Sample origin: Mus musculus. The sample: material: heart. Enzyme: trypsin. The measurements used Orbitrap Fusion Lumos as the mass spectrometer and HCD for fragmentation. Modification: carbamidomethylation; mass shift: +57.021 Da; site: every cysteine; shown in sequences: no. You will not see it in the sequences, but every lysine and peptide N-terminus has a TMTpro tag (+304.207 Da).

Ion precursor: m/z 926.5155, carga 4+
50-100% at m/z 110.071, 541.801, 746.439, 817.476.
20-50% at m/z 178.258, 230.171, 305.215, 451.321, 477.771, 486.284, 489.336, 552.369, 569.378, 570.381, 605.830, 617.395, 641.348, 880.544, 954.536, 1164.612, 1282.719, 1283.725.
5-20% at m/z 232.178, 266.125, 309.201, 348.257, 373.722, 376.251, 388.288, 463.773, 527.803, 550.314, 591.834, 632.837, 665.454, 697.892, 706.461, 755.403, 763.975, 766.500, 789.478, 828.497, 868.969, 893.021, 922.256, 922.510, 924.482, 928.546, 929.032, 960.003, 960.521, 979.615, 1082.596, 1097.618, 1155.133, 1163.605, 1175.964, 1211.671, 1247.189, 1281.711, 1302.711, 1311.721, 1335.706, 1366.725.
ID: ALQEAHQQALDD[-18.0106]LQAEEDKVNTLTK, high, 85%
PTMs: dehydration on D12
Elemental formula: C142[13C]21H267N37[15N]6O53
Calculated mass: 3702.0046 Da
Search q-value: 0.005
Fragment annotation: {"451.321": "y1+", "552.369": "y2+", "665.454": "y3+", "766.500": "y4+", "880.544": "y5+", "979.615": "y6+", "706.461": "y7++", "763.975": "y8++", "828.497": "y9++", "893.021": "y10++", "1097.618": "y14++", "1155.133": "y15++", "1211.671": "y16++", "1247.189": "y17++", "376.251": "b1+", "489.336": "b2+", "617.395": "b3+", "746.439": "b4+", "817.476": "b5+", "954.536": "b6+", "477.771": "b6++", "1082.596": "b7+", "541.801": "b7++", "605.830": "b8++", "641.348": "b9++", "697.892": "b10++", "755.403": "b11++", "924.482": "b14++", "960.003": "b15++", "1302.711": "y18-NH3++", "1366.725": "y19-NH3++", "632.837": "b9-NH3++", "348.257": "a1+", "789.478": "a5+", "922.256": "precursor-NH3++++", "266.125": "internal-HQ", "110.071": "imm(H)", "305.215": "whole tag", "922.510": "precursor-NH3++++ 13C"}